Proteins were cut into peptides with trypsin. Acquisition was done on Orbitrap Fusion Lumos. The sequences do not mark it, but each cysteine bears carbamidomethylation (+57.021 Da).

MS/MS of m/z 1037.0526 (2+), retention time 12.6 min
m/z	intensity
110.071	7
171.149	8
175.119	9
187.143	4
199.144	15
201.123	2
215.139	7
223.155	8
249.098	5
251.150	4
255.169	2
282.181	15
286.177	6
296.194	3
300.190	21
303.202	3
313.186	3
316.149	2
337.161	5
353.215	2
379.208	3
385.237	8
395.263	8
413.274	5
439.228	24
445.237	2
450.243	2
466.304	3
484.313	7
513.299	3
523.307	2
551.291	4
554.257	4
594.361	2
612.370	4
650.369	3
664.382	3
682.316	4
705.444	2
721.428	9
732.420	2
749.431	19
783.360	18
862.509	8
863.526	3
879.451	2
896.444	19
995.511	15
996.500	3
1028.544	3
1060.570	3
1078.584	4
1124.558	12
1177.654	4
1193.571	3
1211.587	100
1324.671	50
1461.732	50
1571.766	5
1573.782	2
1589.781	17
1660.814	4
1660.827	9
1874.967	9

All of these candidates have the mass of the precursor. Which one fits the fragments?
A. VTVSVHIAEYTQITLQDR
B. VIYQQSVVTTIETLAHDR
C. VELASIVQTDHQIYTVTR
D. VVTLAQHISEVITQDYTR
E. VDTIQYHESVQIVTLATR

Option D.

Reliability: 99%
What each peak is: 110.07: imm H, 171.15: a2, 175.12: y1, 187.14: int(TL-CO), 199.14: b2, 201.12: int(VT), 215.14: int(TL), 223.16: int(HI-CO), 251.15: int(HI), 282.18: b3-H2O, 286.18: int(TLA), 300.19: b3, 313.19: int(LAQ), 316.15: int(SEV), 337.16: int(AQH), 379.21: int(QHI), 395.26: b4-H2O, 413.27: b4, 439.23: y3, 450.24: int(LAQH), 466.30: b5-H2O, 484.31: b5, 554.26: y4, 594.36: b6-H2O, 612.37: b6, 682.32: y5, 749.43: b7, 783.36: y6, 862.51: b8, 896.44: y7, 995.51: y8, 1028.54: prec-NH3 2+, 1060.57: b10-H2O, 1078.58: b10, 1124.56: y9, 1177.65: b11, 1193.57: y10-H2O, 1211.59: y10, 1324.67: y11, 1461.73: y12, 1571.77: y13-H2O, 1589.78: y13, 1660.83: y14, 1874.97: y16